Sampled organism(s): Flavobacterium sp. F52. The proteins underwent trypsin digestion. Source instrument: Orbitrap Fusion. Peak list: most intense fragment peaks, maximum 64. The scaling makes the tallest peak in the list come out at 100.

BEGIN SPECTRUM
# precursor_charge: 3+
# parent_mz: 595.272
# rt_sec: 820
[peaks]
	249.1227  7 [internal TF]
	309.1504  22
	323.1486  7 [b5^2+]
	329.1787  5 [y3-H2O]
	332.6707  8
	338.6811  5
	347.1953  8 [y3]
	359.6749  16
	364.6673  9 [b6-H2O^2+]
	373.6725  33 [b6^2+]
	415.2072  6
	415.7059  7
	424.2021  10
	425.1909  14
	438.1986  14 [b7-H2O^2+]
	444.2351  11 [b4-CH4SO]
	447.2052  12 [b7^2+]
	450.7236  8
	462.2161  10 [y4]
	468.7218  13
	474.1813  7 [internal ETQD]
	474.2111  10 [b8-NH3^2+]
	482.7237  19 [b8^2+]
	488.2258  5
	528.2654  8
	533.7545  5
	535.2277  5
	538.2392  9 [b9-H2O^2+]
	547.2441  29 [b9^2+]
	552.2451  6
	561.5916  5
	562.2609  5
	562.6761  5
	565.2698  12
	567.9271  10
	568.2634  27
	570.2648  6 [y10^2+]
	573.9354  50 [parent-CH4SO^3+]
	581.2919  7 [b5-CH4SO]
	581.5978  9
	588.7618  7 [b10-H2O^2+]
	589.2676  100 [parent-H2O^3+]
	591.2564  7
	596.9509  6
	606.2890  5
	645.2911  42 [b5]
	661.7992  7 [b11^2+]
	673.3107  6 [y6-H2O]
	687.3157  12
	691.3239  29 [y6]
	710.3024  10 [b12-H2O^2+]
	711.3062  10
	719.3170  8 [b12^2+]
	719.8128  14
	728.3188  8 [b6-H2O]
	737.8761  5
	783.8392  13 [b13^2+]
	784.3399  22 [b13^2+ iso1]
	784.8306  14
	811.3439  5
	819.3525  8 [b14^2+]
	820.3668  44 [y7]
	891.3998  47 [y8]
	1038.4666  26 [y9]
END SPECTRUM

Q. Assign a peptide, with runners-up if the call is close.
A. RFM[+15.9949]GHTFAETQDEAK
P(correct): 0.99
Other contenders: -